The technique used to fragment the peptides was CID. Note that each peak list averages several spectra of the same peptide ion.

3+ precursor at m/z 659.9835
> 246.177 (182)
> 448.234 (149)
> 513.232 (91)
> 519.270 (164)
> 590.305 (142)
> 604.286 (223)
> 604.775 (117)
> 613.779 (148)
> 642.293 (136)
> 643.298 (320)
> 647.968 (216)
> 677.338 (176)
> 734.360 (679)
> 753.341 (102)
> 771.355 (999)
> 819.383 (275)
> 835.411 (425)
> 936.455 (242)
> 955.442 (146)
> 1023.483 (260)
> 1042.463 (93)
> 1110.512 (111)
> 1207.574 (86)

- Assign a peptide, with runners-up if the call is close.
  KGPSSGEQPSSTTGSAASDVK (near certain)

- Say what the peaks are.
  246.177 is y_2 | 448.234 is y_4 | 519.270 is y_5 | 590.305 is y_6 | 604.286 is y_13^2+ | 613.779 is b_13-18^2+ | 642.293 is b_14-18^2+ | 643.298 is b_7 | 677.338 is y_7 | 734.360 is y_8 | 753.341 is b_8-18 | 771.355 is b_8 | 835.411 is y_9 | 936.455 is y_10 | 955.442 is b_10 | 1023.483 is y_11 | 1042.463 is b_11 | 1110.512 is y_12 | 1207.574 is y_13

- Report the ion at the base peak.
  The m/z 771.355 peak is b_8, meaning the first 8 residues (KGPSSGEQ), charge 1+.

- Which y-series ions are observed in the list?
  y2, y4, y5, y6, y7, y8, y9, y10, y11, y12 and y13.